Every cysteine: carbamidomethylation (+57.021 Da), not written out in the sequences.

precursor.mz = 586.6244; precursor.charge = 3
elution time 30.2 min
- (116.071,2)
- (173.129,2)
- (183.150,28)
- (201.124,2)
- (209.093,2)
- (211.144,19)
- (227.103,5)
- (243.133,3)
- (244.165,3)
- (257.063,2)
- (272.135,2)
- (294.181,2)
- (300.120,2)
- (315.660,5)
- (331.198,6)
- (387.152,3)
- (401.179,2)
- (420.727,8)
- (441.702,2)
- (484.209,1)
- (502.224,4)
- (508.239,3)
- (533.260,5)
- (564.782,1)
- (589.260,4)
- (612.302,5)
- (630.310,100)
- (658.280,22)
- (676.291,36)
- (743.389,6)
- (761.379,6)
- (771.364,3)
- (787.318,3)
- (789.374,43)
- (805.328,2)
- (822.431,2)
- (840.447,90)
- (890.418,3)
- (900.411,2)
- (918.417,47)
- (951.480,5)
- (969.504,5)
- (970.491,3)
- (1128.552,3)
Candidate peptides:
1. DRETSSIEPLPSDSPK (99%)
Modified residues: none | Molecular formula: C73H120N20O30 | Intensity explained: 96% | Protein match: Kinesin-like protein KIF9 (KIF9, Q9HAQ2) | Residues whose order the peaks leave open: D1-R2, S12-D13, P15-K16
Matched peaks: 244.165 [y2], 331.198 [y3], 533.260 [y5], 630.310 [y6], 315.660 [y6++], 743.389 [y7], 840.447 [y8], 420.727 [y8++], 272.135 [b2], 401.179 [b3], 502.224 [b4], 589.260 [b5], 676.291 [b6], 789.374 [b7], 918.417 [b8], 508.239 [b9++], 1128.552 [b10], 564.782 [b10++], 612.302 [y6-H2O], 822.431 [y8-H2O], 951.480 [y9-H2O], 484.209 [b4-H2O], 658.280 [b6-H2O], 771.364 [b7-H2O], 900.411 [b8-H2O], 761.379 [a7], 890.418 [a8], 173.129 [int(SI-CO)], 183.150 [int(PL-CO)], 201.124 [int(SI)], 209.093 [int(EP-H2O)], 211.144 [int(PL)], 227.103 [int(EP)], 243.133 [int(IE)], 300.120 [int(PSD)], 387.152 [int(PSDS)]

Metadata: Sample species: Homo sapiens. Enzymatic digestion was performed using trypsin. How were the ions fragmented? By HCD.